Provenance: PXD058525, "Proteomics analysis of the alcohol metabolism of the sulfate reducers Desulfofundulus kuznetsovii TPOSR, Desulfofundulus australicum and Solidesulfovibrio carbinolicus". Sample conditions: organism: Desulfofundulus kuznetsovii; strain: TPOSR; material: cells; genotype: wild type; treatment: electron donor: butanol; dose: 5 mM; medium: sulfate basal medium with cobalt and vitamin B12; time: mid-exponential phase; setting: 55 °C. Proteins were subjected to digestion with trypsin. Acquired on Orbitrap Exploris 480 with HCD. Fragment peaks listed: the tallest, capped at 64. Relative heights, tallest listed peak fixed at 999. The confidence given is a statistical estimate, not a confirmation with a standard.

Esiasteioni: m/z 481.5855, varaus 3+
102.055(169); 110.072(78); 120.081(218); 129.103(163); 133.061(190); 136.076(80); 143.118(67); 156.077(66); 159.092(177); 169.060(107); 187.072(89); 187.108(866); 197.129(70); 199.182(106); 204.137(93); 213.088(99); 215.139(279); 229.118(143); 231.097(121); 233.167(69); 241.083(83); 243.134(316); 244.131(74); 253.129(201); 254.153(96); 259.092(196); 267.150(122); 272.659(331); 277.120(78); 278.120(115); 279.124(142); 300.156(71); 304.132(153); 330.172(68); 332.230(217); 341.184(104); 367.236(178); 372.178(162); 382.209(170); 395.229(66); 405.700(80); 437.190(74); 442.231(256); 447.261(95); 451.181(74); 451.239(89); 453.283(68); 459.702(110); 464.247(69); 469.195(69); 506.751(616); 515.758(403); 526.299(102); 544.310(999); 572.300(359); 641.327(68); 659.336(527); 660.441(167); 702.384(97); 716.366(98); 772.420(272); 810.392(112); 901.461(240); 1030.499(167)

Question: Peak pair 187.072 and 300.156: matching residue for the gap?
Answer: Between the peaks lies a gap of 113.084, matching leucine or isoleucine (L/I), for which the residue mass is 113.084.

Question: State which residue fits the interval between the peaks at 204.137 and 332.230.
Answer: The gap comes to 128.093. The residue that fits is lysine (K), residue mass 128.095.

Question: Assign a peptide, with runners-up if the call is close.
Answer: EGIIEEIDPDKGK, 99%

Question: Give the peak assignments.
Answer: 102.055 a(1); 129.103 y(1)-H2O; 169.060 b(2)-H2O; 187.072 b(2); 187.108 y(2)-NH3; 204.137 y(2); 213.088 int(DP); 215.139 int(IE-CO); 229.118 int(ID); 231.097 int(EE-CO); 241.083 int(EE-H2O); 243.134 int(IE); 244.131 int(DK); 259.092 int(EE); 272.659 y(5) 2+; 300.156 b(3); 330.172 y(6) 2+; 332.230 y(3); 341.184 int(PDK); 372.178 int(IEE); 395.229 b(4)-H2O; 442.231 y(8)-H2O 2+; 447.261 y(4); 451.239 y(8) 2+; 506.751 y(9)-H2O 2+; 515.758 y(9) 2+; 526.299 y(5)-H2O; 544.310 y(5); 572.300 y(10) 2+; 641.327 y(6)-H2O; 659.336 y(6); 772.420 y(7); 901.461 y(8); 1030.499 y(9)

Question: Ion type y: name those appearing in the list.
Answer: y2, y3, y4, y5, y6, y7, y8, y9 and y10.